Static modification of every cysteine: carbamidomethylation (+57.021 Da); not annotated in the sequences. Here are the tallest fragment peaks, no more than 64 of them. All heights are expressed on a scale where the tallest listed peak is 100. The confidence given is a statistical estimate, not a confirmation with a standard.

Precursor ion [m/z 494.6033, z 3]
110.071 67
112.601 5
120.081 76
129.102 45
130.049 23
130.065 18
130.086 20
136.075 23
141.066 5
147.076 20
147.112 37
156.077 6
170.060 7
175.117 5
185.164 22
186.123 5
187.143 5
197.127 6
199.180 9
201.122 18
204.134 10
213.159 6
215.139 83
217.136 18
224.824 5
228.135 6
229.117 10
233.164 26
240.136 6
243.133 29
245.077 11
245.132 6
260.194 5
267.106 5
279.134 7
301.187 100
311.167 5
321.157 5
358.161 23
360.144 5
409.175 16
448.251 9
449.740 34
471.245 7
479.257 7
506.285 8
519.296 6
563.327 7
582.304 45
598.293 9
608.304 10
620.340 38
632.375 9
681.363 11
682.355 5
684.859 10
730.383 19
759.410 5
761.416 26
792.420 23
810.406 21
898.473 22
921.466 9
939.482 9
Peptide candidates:
  LEDLIHEIAFPGK	confident
Modified residues: none
Molecular formula: C69H108N16O20
Calculated monoisotopic mass: 1480.7926 Da
Intensity explained: 66%
Protein: Ribosomal protein uL30-like (RPL7L1, Q6DKI1)
Taxon: Homo sapiens
Measured neutral mass: 1480.788 Da
Order not fixed by the main ion series: none
Fragment ions:
- 110.071: imm H
- 120.081: imm F
- 129.102: y(1)-H2O
- 130.086: y(1)-NH3
- 147.112: y(1)
- 186.123: y(2)-H2O
- 201.122: DL-CO internal
- 204.134: y(2)
- 215.139: a(2)
- 229.117: DL internal
- 243.133: b(2)
- 245.077: ED internal
- 267.106: HE internal
- 301.187: y(3)
- 358.161: b(3)
- 448.251: y(4)
- 449.740: y(8)²⁺
- 471.245: b(4)
- 479.257: DLIH internal
- 506.285: y(9)²⁺
- 519.296: y(5)
- 582.304: b(10)-H2O²⁺
- 620.340: y(11)²⁺
- 632.375: y(6)
- 684.859: y(12)²⁺
- 761.416: y(7)
- 898.473: y(8)

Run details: The sample analysed here came from Homo sapiens. Experimental condition: strain: K562; treatment: none (nuclear proteome); extract: nuclear extract, FASP digest; method: label-free, SAX fractionation; fraction: SAX pH 5. The experiment used HCD for fragmentation.